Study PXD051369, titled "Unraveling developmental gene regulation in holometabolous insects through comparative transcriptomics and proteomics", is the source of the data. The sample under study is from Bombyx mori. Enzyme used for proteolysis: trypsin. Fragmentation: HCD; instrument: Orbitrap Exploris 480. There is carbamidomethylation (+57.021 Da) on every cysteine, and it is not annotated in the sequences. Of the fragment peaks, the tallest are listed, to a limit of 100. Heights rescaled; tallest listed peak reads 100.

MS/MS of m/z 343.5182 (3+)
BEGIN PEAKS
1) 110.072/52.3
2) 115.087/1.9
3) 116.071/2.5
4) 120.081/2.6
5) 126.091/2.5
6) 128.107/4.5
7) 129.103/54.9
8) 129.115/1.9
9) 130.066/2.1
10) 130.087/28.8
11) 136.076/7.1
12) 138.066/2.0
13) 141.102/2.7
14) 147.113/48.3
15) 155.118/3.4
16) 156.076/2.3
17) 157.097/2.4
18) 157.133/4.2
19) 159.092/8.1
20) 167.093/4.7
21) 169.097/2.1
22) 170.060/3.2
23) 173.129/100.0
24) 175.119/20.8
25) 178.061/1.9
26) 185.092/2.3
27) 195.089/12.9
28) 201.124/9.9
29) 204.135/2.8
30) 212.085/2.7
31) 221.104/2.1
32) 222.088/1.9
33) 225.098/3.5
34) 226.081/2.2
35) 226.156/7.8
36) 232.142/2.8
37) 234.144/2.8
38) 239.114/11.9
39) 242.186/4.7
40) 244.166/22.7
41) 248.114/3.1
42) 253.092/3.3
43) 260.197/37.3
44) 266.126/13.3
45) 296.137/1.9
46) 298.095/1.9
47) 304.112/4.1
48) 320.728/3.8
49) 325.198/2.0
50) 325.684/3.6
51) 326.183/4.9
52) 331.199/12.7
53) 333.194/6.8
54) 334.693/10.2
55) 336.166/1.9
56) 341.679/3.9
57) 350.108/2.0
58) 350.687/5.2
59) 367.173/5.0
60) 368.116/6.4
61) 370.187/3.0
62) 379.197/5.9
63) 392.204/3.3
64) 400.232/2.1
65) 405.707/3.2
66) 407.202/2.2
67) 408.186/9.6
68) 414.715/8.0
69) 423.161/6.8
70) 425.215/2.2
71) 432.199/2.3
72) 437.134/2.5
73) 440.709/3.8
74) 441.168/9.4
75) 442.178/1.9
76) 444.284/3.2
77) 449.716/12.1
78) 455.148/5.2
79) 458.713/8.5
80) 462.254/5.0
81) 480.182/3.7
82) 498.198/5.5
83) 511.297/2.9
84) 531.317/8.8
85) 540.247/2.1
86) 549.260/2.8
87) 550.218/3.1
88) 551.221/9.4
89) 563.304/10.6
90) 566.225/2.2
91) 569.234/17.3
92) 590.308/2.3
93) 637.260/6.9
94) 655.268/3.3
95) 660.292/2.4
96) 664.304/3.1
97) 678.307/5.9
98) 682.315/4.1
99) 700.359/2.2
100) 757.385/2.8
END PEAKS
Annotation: y1 +K 147.113; y2 +L 260.197; y4 +SD 462.254; y5 +T 563.304; y6 +H 700.359; y6++ 350.687; y7 +G 757.385; y7++ 379.197; y8++ +A 414.715; b2 +SL 201.124; y1-H2O 129.103; y1-NH3 130.087; y2-H2O 242.186; y6-H2O++ 341.679; y7-H2O++ 370.187; y8-H2O++ 405.707; a2 173.129; a3 244.166; int(GH-CO) 167.093; int(GH) 195.089; int(HT-H2O) 221.104; int(HT) 239.114; int(AGH) 266.126; int(GHT) 296.137; int(TSD) 304.112; int(AGHT) 367.173; immonium H 110.072
Candidates, best first:
#1 SLAGHTSDLK - almost certain
PTMs: none
Error: +2.9 ppm
Protein match: Ferritin (732949, Q1HQ02)
Position in protein: 194-203
Species: Bombyx mori
Order not fixed by the main ion series: S1-L2, S7-D8